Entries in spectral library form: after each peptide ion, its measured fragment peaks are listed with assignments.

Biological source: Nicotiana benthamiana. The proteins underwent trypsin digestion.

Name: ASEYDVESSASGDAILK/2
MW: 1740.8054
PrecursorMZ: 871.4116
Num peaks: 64
270.109 191 b3-H2O
279.097 89 int YD
336.138 80
353.148 107
362.142 112
371.153 98
373.217 102
373.293 107
391.129 88
402.163 87
422.215 98
423.183 163
433.171 107 b4-H2O
465.185 104
486.184 90
509.770 100
515.286 97
548.194 203 b5-H2O
566.209 556 b5
574.234 95
591.312 107
606.281 97
608.217 82
610.260 124
616.360 219 y6
638.284 85
647.257 129 b6-H2O
653.315 95
654.232 84
658.325 82
661.306 94
665.278 266 b6
687.301 101
688.266 83
691.312 93
702.347 83
703.396 337 y7
719.252 95
723.280 119
760.348 81
767.329 86
774.383 84
774.424 250 y8
776.877 90
794.325 377 b7
819.849 91
838.416 96
861.468 231 y9
863.476 109
877.456 251
881.356 129 b8
948.509 691 y10
949.492 134
968.382 98 b9
989.485 97
994.499 88
1011.421 89
1077.480 90
1077.538 999 y11
1088.525 524
1176.610 483 y12
1218.580 80
1291.641 116 y13
1743.803 248
Reliability: 99%